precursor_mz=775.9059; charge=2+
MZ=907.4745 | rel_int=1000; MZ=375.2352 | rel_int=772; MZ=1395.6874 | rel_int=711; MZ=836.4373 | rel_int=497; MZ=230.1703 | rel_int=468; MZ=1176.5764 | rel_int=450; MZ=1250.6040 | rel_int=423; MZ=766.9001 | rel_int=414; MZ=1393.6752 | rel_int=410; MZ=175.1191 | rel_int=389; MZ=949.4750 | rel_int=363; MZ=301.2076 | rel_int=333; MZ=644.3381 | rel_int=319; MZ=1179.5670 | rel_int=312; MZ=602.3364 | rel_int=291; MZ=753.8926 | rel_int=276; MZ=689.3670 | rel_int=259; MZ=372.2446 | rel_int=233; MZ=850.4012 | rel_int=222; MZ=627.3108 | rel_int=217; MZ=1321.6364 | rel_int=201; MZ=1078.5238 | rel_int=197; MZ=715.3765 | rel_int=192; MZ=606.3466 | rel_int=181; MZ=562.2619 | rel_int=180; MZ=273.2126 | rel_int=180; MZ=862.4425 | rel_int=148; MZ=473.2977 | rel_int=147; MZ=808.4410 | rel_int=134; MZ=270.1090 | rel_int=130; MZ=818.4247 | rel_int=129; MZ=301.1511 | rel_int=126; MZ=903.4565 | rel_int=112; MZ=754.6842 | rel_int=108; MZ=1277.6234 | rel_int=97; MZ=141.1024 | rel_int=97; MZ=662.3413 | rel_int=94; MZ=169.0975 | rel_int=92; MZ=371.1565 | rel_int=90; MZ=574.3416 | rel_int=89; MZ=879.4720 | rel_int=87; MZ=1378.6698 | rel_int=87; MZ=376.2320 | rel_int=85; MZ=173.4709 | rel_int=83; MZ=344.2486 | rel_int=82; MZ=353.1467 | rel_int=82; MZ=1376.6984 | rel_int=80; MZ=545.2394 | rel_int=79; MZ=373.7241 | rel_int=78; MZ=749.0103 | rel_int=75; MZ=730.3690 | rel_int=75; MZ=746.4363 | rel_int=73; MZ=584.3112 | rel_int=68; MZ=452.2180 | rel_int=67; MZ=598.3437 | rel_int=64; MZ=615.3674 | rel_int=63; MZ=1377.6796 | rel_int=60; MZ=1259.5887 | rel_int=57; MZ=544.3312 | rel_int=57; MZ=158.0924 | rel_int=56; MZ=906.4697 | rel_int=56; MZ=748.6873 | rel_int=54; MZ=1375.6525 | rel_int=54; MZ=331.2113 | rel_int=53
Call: [TMT6plex]-AATESFAPGDTVR - 99%
Modified residues: a TMT 6/10/11-plex tag on the N-terminus | Chemical formula: C64[13C]4H108N17[15N]O23 | Calculated monoisotopic mass: 1549.7939 Da | Precursor mass error: +2.1 ppm | Backbone bonds with an ion: 10 of 12 | Order taken from the database: P8-D10
Peak identities: 141.1024 (internal AP-CO) | 158.0924 (y1-NH3) | 169.0975 (internal AP) | 175.1191 (y1) | 230.1703 (cleaved tag) | 270.1090 (internal PGD) | 273.2126 (a1) | 301.2076 (b1) | 344.2486 (a2) | 371.1565 (internal PGDT) | 372.2446 (b2) | 375.2352 (y3) | 473.2977 (b3) | 574.3416 (a4) | 602.3364 (b4) | 627.3108 (y6-NH3) | 644.3381 (y6) | 689.3670 (b5) | 715.3765 (y7) | 766.9001 (p-H2O++) | 808.4410 (a6) | 818.4247 (b6-H2O) | 836.4373 (b6) | 862.4425 (y8) | 907.4745 (b7) | 949.4750 (y9) | 1078.5238 (y10) | 1176.5764 (b10) | 1179.5670 (y11) | 1250.6040 (y12) | 1277.6234 (b11) | 1376.6984 (b12)

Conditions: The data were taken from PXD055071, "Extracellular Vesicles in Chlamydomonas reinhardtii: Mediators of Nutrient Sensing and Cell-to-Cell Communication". The sample derives from Chlamydomonas reinhardtii. Recorded for this sample: material: extracellular vesicles from culture medium. Digestion enzyme: trypsin. How were the spectra acquired? On Orbitrap Fusion, using HCD.